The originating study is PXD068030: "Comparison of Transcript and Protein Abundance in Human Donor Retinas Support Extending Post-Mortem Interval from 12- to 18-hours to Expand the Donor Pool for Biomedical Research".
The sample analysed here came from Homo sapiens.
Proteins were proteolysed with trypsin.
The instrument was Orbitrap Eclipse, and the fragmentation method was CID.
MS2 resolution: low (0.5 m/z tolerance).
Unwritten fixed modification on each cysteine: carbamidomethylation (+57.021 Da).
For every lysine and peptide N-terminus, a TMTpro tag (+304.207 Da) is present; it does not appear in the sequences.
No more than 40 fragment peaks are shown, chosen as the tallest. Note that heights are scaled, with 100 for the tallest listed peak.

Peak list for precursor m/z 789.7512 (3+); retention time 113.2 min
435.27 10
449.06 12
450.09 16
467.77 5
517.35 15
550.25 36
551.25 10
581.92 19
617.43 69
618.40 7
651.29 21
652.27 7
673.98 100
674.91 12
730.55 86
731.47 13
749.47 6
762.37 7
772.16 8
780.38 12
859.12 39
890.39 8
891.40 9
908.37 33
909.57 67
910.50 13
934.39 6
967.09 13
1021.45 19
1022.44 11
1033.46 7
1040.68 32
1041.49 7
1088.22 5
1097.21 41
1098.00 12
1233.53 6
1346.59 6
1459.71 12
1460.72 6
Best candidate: SDLEANVEALIQETDFLR, probability 0.99
PTMs: only the fixed ones; Calculated monoisotopic mass: 2366.2290 Da; Bonds covered: 13 of 17; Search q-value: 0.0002
Fragment assignments:
| m/z | ion |
|---|---|
| 435.27 | y3 |
| 467.77 | b6²⁺ |
| 517.35 | b7²⁺ |
| 550.25 | y4 |
| 551.25 | y4+i |
| 581.92 | b8²⁺ |
| 617.43 | b9²⁺ |
| 651.29 | y5 |
| 652.27 | y5+i |
| 673.98 | b10²⁺ |
| 730.55 | b11²⁺ |
| 749.47 | b4 |
| 762.37 | y6-H2O |
| 780.38 | y6 |
| 859.12 | b13²⁺ |
| 890.39 | y7-H2O |
| 891.40 | y7-NH3 |
| 908.37 | y7 |
| 909.57 | b14²⁺ |
| 934.39 | b6 |
| 967.09 | b15²⁺ |
| 1021.45 | y8 |
| 1022.44 | y8+i |
| 1033.46 | b7 |
| 1040.68 | b16²⁺ |
| 1088.22 | b17-H2O²⁺ |
| 1097.21 | b17²⁺ |
| 1233.53 | b9 |
| 1346.59 | b10 |
| 1459.71 | b11 |
| 1460.72 | b11+i |